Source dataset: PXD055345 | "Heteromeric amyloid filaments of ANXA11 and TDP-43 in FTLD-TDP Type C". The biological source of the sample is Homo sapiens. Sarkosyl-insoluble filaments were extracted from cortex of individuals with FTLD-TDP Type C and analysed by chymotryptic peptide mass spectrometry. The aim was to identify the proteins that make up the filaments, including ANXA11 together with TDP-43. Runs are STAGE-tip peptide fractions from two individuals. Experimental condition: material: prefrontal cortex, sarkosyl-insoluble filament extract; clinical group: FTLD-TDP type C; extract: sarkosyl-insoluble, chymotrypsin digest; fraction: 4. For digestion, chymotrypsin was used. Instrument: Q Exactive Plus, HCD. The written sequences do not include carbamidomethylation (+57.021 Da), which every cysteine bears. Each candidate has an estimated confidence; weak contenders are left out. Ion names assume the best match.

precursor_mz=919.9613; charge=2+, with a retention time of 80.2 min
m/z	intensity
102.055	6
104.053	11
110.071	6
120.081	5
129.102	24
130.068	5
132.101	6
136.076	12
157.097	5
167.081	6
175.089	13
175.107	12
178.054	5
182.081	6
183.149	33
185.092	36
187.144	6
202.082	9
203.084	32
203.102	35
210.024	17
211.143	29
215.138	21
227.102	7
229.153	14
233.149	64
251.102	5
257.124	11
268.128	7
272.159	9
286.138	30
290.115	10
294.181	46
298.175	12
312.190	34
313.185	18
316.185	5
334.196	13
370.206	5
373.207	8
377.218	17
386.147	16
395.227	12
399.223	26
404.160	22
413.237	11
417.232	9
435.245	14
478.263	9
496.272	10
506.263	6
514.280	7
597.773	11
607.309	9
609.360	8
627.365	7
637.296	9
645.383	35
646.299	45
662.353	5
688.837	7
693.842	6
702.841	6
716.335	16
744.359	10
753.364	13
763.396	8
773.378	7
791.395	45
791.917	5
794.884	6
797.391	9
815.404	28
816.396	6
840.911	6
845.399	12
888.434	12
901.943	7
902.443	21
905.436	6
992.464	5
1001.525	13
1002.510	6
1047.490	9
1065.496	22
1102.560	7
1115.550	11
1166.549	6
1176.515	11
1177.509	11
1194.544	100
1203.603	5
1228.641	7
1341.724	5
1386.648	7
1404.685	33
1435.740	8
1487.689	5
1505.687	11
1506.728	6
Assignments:
102.055  imm. E
104.053  imm. M
132.101  y1
136.076  imm. Y
157.097  PS-CO internal
167.081  PS-H2O internal
175.089  a2
175.107  TT-CO internal
183.149  PI-CO internal
185.092  PS internal
202.082  SN internal
203.084  b2
203.102  TT internal
211.143  PI internal
215.138  y2-H2O
227.102  EP internal
233.149  y2
251.102  SY internal
290.115  b3
294.181  PIT-H2O internal
312.190  PIT internal
313.185  PSK internal
316.185  y3-H2O
334.196  y3
386.147  b4-H2O
404.160  b4
413.237  PITT internal
417.232  y4-H2O
435.245  y4
478.263  KVSY internal
597.773  b11^2
627.365  y6-H2O
637.296  b12-H2O^2
645.383  y6
646.299  b12^2
693.842  b13-H2O^2
702.841  b13^2
716.335  b7
744.359  b14-H2O^2
753.364  b14^2
794.884  b15-H2O^2
797.391  b8-H2O
815.404  b8
845.399  b16-H2O^2
902.443  b9
1047.490  b10-H2O
1065.496  b10
1166.549  a11
1176.515  b11-H2O
1177.509  b11-NH3
1194.544  b11
1386.648  b13-H2O
1404.685  b13
Rank 1: MASNPSKVSYEPITTTL
Probability correct: 60%
Other candidates: MSANPSKVSYEPITTTL (20%); M(ox)AANPSKVSYEPITTTL (15%)
Different peptides fit this precursor.